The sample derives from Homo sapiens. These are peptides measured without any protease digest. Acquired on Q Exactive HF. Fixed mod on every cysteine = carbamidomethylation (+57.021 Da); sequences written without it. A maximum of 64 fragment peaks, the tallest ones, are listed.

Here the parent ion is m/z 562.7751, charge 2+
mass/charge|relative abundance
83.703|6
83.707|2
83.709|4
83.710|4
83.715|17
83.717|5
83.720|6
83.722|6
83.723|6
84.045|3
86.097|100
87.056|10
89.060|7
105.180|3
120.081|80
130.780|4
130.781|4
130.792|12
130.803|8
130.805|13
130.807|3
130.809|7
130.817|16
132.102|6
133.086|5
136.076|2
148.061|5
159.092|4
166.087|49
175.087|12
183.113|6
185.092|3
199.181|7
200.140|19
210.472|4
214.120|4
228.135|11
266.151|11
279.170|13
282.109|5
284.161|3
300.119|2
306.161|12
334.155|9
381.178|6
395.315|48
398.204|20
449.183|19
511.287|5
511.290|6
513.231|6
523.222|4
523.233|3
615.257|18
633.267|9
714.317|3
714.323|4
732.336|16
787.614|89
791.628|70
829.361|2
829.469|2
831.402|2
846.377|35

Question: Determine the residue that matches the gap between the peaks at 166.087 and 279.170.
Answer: Taking the difference yields 113.083, in agreement with leucine or isoleucine (L/I), residue mass 113.084.

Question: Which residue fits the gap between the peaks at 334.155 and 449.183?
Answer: For a gap of 115.028, the match is aspartate (D), with residue mass 115.027.

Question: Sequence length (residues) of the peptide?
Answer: 9 amino acid residues.

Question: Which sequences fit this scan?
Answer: FWDPSVNLF
Probability: 99%
Could also be: none found

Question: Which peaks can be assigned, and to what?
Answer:
ion	m/z
L/I immonium	86.097
F immonium	120.081
y(1)	166.087
b(7)	846.377
PSVN internal	398.204
NL-CO internal	200.140
b(3)	449.183
b(5)-H2O	615.257
b(6)	732.336
y(2)	279.170
a(2)	306.161
PSV-H2O internal	266.151
NL internal	228.135
N immonium	87.056
b(2)	334.155
b(5)	633.267
DPS-H2O internal	282.109
PSVNL internal	511.287
VN internal	214.120
W immonium	159.092
b(6)-H2O	714.323
PSV internal	284.161
PS internal	185.092
DPS internal	300.119

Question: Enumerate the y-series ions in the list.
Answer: y1 and y2.